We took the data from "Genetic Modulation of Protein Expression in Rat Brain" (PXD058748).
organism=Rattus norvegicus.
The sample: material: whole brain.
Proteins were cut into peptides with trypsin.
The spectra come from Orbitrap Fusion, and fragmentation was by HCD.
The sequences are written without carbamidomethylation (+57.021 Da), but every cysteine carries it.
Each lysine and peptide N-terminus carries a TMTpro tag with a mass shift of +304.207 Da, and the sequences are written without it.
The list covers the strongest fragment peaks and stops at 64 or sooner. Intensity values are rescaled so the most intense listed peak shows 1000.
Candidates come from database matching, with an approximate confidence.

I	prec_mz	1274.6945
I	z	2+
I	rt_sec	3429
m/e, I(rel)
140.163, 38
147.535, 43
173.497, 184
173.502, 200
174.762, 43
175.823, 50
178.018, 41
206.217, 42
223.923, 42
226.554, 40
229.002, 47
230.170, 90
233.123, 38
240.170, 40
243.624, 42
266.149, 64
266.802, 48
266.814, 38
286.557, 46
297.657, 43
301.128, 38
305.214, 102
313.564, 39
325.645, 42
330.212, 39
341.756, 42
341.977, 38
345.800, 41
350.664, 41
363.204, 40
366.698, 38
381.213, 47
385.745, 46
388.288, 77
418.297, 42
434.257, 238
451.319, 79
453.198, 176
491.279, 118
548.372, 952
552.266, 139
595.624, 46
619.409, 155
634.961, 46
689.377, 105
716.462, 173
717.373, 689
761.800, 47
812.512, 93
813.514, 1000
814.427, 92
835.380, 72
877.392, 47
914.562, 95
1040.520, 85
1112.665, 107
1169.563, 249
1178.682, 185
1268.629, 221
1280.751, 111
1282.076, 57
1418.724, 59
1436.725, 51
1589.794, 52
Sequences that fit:
#1 EGPEPPEEVPAPTTPPAPK	very high, 99%
Modifications: only the fixed ones
Calculated monoisotopic mass: 2547.3718 Da
Backbone bonds with an ion: 14 of 18
Observed mass: 2547.374 Da
Residues whose order the peaks leave open: P3-E4, P6-E7, P10-A11, P12-T13
Assignments: int PAP (266.149), intact tag (305.214), int PPAP (363.204), b1+ (434.257), y1+ (451.319), int EPPE (453.198), b2+ (491.279), y2+ (548.372), int PPEEV (552.266), y3+ (619.409), a4+ (689.377), y4+ (716.462), b4+ (717.373), y5+ (813.514), b5+ (814.427), y6+ (914.562), b7+ (1040.520), y8+ (1112.665), b8+ (1169.563), b9+ (1268.629), y10+ (1280.751), b11+ (1436.725)